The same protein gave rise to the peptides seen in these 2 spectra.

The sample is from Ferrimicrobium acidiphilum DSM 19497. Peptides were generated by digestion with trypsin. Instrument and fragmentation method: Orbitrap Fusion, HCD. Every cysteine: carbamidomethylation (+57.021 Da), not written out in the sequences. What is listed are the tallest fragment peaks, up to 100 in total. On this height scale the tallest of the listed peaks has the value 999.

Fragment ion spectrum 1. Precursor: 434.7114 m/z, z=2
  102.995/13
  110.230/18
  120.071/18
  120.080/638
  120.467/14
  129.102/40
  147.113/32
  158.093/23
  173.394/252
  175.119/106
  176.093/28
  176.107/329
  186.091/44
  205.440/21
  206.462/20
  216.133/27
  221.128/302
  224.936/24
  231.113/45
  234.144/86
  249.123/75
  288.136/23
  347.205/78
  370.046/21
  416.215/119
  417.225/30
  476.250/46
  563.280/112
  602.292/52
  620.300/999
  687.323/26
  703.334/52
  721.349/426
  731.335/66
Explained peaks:
175.12: y1 +R
347.21: y3 +TA
476.25: y4 +E
563.28: y5 +S
620.30: y6 +G
721.35: y7 +T
249.12: b2 +FT
158.09: y1-17
602.29: y6-18
703.33: y7-18
231.11: b2-18
288.14: b3-18
221.13: a2
120.08: imm F
Peptide candidates:
1. FTGSETAR [secure]

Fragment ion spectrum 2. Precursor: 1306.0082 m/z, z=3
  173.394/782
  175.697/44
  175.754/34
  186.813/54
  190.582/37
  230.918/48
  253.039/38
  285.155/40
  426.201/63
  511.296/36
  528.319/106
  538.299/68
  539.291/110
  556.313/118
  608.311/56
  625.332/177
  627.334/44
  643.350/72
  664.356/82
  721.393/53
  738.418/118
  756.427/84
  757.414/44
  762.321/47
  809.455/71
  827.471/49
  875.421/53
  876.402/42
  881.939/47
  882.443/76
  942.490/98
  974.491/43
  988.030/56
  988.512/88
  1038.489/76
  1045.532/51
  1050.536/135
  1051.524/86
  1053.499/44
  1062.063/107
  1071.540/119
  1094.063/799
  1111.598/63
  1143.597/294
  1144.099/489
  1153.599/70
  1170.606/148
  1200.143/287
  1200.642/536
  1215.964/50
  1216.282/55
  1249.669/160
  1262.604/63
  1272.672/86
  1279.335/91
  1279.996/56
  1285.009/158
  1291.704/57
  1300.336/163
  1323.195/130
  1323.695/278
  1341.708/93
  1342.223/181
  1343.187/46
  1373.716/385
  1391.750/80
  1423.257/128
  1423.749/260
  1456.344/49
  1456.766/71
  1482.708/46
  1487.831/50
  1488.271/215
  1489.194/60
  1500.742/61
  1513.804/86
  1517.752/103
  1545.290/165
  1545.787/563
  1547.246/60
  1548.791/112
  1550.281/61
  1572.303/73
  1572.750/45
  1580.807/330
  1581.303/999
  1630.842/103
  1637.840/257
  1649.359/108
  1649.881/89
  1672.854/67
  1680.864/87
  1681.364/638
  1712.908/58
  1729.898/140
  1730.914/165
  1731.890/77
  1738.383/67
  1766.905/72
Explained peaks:
664.36: y5
1050.54: y9
1262.60: y11 +PD
881.94: y16(2+)
988.03: y18(2+) +LV
1045.53: y19(2+) +D
1094.06: y20(2+) +P
1143.60: y21(2+) +V
1200.14: y22(2+) +I
1249.67: y23(2+) +V
1323.20: y24(2+) +M[Oxidation]
1373.72: y25(2+) +T
1423.26: y26(2+) +V
1545.29: y28(2+) +DE
1580.81: y29(2+) +A
1680.86: y31(2+) +SI
556.31: b6
643.35: b7 +S
756.43: b8 +I
827.47: b9 +A
942.49: b10 +D
1071.54: b11 +E
1170.61: b12 +V
1517.75: b15 +TM[Oxidation]V
1630.84: b16 +I
1729.90: b17 +V
1062.06: y20-64(2+)
1111.60: y21-64(2+)
1572.30: y29-17(2+)
426.20: b5-17
538.30: b6-18
539.29: b6-17
625.33: b7-18
738.42: b8-18
809.46: b9-18
1500.74: b15-17
1712.91: b17-17
528.32: a6
1300.34: precursor-17(3+)
285.16: internal GIN
882.44: y16(2+) M+1
1144.10: y21(2+) M+1
1200.64: y22(2+) M+1
1323.70: y24(2+) M+1
1423.75: y26(2+) M+1
1545.79: y28(2+) M+1
1581.30: y29(2+) M+1
1730.91: b17 M+1
Peptide candidates:
1. TGINGLSIADEVTM[Oxidation]VIVPDLVTAATRPDGTIDLAM[Oxidation]WK [secure]

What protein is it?
Phage tail sheath protein (FEAC_28460, A0A0D8FR14).

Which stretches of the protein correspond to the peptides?
FTGSETAR (224-231), TGINGLSIADEVTMVIVPDLVTAATRPDGTIDLAMWK (232-268).

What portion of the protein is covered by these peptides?
Coverage 9% (45/521 residues).